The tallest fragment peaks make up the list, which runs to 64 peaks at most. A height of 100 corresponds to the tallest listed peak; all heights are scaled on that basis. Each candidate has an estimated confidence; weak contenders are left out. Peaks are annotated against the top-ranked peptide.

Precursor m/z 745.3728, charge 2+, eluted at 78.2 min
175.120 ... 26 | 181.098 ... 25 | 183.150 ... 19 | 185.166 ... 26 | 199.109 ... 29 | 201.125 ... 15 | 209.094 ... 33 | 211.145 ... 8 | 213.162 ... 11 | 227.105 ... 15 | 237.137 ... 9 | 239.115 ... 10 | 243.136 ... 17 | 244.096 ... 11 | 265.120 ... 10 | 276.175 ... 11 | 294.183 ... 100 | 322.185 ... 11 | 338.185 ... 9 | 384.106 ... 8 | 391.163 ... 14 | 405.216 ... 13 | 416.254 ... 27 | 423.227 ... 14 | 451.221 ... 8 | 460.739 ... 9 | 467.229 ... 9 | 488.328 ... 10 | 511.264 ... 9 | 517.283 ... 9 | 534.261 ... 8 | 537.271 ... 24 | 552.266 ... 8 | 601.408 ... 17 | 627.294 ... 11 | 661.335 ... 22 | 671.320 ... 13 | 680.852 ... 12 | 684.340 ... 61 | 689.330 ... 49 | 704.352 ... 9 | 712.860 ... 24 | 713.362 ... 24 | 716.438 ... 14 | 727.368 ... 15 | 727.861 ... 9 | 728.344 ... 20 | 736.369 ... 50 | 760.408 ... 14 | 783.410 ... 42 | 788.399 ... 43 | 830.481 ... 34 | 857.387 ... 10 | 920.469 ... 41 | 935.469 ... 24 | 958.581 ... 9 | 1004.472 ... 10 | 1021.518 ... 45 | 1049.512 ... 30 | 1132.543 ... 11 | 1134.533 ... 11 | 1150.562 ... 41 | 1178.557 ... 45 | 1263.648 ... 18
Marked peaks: y2 294.183 | y5 684.340 | precursor-H2O++ 736.369 | b6-H2O 689.330 | b10-H2O 1178.557 | y8 1021.518 | b7-H2O 788.399 | y6 783.410 | y7 920.469 | y9 1150.562 | b2-H2O 209.094 | b9-H2O 1049.512 | a2 199.109 | b8-H2O 935.469 | y4 537.271 | PI-CO internal 183.150 | y10 1263.648 | IE internal 243.136 | b2 227.105 | y3 423.227 | FNE internal 391.163 | y3-H2O 405.216 | y11++ 680.852 | y9-H2O 1132.543 | y2-H2O 276.175 | NE internal 244.096 | TH internal 239.115 | THV internal 338.185 | ETHV internal 467.229 | HV internal 237.137 | y7++ 460.739 | y8++ 511.264 | b9++ 534.261 | b5-H2O 552.266 | b4-H2O 451.221 | PI internal 211.145
Assignment: EPIETHVFNEFK [almost certain]
PTMs: none
Calculated monoisotopic mass: 1488.7249 Da
Precursor mass error: +4.1 ppm
Matched intensity: 67%
Precursor neutral mass: 1488.731 Da

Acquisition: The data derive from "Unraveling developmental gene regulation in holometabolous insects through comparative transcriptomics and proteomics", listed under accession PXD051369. Taxon: Bombyx mori. Sample details: material: whole animal; time: egg, freshly laid (white); stage: egg. Digest: trypsin. The mass spectrometer used was Orbitrap Exploris 480, with HCD as the fragmentation method.